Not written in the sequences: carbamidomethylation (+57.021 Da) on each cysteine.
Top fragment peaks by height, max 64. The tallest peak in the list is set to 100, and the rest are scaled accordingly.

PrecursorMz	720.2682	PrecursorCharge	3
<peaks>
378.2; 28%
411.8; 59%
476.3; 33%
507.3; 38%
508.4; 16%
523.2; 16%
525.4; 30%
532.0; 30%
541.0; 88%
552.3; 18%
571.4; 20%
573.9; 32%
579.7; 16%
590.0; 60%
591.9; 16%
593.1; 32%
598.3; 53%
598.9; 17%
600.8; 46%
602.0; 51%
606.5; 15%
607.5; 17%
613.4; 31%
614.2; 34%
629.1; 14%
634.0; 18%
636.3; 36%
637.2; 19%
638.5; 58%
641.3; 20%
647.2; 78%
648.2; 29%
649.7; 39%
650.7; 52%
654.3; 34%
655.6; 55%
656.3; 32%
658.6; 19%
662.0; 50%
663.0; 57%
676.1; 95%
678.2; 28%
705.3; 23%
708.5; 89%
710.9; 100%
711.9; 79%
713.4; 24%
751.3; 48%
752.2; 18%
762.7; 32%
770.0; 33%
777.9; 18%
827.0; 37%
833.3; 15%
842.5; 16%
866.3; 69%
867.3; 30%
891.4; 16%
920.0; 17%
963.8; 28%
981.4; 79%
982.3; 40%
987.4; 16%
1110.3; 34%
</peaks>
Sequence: GKHSLDS(+79.97)DEEDDDEEGSSK
ID confidence: more likely than not
Runners-up: GKHS(+79.97)LDSDEEDDDEEGSSK [less likely]
Localization is not certain.
Species: Mus musculus
Neutral mass: 2157.783 Da
Labelled peaks (first sequence):
378.2  y4
411.8  b8-H3PO4^2+
476.3  b9-H3PO4^2+
507.3  y5
508.4  y5 isotope
523.2  b5
525.4  b9^2+
590.0  b10^2+
598.3  b11-H3PO4^2+
636.3  y6
637.2  y6 isotope
647.2  b11^2+
658.6  y17^3+
678.2  y12^2+
713.4  b13-H3PO4^2+
751.3  y7
752.2  y7 isotope
777.9  b14-H3PO4^2+
827.0  b14^2+
842.5  b15-H3PO4^2+
866.3  y8
867.3  y8 isotope
891.4  b15^2+
920.0  b16^2+
963.8  b17^2+
981.4  y9
982.3  y9 isotope
987.4  y17^2+
1110.3  y10

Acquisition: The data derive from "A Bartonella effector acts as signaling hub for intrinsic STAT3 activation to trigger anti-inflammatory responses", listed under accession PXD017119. The analysed material came from Mus musculus. Mouse dendritic-like JAWS II cells were induced to express GFP-fused Bartonella henselae effector BepD constructs. Phosphoproteomics was used to identify signaling changes, including STAT3 stimulation. Recorded for this sample: strain: JAWS II; extract: TiO2 phosphopeptide enrichment. Instrument used: LTQ Orbitrap Elite. Fragment m/z values are accurate only to about 0.5.